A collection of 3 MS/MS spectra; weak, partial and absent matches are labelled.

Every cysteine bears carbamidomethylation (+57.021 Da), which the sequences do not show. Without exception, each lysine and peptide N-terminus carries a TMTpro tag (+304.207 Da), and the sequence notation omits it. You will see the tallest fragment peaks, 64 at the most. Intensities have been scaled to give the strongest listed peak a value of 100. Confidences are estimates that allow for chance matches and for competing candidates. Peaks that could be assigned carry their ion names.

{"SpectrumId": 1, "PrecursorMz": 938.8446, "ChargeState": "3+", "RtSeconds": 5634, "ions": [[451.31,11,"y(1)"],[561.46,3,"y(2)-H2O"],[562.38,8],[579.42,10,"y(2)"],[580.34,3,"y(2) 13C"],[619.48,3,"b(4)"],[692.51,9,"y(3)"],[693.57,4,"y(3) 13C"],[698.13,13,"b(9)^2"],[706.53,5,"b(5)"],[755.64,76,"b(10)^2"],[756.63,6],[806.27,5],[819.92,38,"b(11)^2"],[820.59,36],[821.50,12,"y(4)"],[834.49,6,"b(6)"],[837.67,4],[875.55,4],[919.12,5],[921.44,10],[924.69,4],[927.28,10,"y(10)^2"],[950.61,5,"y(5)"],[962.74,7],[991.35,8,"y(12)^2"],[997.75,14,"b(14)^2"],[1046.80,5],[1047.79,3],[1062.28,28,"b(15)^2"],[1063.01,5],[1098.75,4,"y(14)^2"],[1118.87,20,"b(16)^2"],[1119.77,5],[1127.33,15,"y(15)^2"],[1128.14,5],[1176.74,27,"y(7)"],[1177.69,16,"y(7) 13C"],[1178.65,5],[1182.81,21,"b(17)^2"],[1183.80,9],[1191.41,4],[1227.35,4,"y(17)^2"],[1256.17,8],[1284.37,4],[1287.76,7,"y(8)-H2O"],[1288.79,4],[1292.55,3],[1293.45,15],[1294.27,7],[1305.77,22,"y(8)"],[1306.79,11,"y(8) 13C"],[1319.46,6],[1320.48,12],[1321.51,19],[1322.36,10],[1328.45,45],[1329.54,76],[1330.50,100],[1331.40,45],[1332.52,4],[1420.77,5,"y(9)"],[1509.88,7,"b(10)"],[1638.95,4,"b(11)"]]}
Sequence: GSLGSQGAKDEPEEELQK
Estimated probability: 0.99
Modified residues: only the fixed ones; Matched intensity: 46%; Order not shown by the fragments: S2-L3, G7-A8, P12-E13

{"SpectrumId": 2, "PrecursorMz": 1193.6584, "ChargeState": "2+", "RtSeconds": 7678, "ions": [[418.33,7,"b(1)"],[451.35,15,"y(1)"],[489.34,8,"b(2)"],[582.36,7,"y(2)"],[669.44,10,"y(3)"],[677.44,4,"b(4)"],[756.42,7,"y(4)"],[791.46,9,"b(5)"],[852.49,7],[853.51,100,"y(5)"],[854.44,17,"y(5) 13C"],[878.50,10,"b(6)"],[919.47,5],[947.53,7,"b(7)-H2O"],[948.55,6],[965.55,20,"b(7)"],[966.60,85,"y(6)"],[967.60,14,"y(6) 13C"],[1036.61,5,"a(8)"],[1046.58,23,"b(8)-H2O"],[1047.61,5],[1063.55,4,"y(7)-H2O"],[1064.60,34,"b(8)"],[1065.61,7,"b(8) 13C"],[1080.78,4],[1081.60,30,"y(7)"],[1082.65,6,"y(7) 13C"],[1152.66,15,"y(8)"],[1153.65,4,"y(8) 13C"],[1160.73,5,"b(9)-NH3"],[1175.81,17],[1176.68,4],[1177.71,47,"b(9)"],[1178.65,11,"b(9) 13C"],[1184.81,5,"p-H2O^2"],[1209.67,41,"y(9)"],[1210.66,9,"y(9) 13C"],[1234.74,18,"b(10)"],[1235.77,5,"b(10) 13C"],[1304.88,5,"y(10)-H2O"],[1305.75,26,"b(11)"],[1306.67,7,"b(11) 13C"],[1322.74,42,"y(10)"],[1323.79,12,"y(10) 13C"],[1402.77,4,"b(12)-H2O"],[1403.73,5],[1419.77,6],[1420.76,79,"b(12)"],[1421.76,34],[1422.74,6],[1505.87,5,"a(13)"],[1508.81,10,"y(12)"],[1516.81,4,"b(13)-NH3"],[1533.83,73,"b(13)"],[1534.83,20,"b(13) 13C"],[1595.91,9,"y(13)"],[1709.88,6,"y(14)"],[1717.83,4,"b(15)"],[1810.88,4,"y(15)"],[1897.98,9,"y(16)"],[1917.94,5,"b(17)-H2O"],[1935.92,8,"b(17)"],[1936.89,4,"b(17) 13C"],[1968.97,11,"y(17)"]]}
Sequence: LASTNSSVLGADLPSSMK
Estimated probability: 0.99
Modified residues: only the fixed ones; Matched intensity: 90%; Order not shown by the fragments: none

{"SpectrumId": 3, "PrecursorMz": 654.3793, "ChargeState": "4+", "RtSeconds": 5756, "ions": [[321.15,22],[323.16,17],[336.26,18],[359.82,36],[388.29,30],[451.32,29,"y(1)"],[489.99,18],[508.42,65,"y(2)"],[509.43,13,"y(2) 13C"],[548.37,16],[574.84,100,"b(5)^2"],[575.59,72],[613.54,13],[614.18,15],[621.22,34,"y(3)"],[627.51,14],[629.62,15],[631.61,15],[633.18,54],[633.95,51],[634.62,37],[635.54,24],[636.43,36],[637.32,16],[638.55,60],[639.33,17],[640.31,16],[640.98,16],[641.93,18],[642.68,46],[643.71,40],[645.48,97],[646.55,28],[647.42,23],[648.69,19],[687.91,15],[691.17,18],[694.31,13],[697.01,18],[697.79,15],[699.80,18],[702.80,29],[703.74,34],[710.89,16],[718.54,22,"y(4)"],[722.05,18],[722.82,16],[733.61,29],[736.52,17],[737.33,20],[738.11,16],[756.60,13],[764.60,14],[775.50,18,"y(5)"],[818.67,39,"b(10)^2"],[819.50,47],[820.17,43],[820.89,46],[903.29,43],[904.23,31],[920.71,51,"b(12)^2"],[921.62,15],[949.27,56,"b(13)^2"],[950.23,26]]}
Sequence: SPQVKPASTMGM(+15.99)GPLGK
Estimated probability: 0.75
Close rivals: SPQVKPASTM(+15.99)GMGPLGK (0.20)

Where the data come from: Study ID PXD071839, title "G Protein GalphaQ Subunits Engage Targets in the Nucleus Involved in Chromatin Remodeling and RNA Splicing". Species sampled: Homo sapiens. Proximity labeling screen to identify signaling partners of the G protein alpha subunit Galphaq in HEK293A cells using TurboID fused to wild-type or constitutively active (Q209L) Galphaq, with a plasma membrane-targeted TurboID-CaaX as a non-specific control, each in triplicate. Biotinylated proteins were captured by streptavidin and quantified by TMT10plex multiplexed LC-MS/MS. Conditions of this sample: strain: HEK293A; material: cells; extract: streptavidin pulldown of biotinylated proteins; multiplexed conditions: Galphaq(Q209L)-TurboID, Galphaq(wild type)-TurboID, TurboID-CaaX control. Cleaved with trypsin. The instrument in this experiment was Orbitrap Fusion; ions were fragmented by CID. Low-resolution MS/MS; allow 0.5 m/z on fragment masses.